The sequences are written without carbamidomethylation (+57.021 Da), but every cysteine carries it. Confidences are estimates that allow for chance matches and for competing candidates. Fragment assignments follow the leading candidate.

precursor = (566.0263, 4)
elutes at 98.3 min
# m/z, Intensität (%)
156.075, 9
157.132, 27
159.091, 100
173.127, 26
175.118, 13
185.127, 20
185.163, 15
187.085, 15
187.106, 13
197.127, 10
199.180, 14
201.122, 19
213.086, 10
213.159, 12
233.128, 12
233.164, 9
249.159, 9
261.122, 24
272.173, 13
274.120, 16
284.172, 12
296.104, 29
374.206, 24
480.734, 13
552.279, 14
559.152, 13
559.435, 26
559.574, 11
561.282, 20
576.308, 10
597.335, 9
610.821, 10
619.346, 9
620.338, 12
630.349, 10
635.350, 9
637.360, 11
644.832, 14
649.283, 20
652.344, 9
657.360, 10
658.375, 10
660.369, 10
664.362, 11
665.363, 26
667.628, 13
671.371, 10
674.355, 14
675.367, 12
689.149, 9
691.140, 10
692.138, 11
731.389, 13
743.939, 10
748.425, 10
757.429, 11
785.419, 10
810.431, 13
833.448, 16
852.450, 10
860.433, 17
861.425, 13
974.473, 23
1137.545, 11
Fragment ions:
159.091 imm W
284.172 y2
374.206 internal PYL
552.279 b4
561.282 y4
649.283 y10++
665.363 b5
674.355 y5
833.448 b6-H2O
860.433 y7
974.473 y8
1137.545 y9
Proposed peptide: KYPYLWLCYNGEIYNHK (99%)
Modifications: only the fixed ones | Precursor error: -0.6 ppm | Share of listed intensity explained: 30% | Protein match: Asparagine synthetase [glutamine-hydrolyzing] (Asns, Q61024) | Neutral mass: 2260.076 Da

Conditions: Sample source (organism): Mus musculus. Enzyme used for proteolysis: trypsin. Instrument | Q Exactive.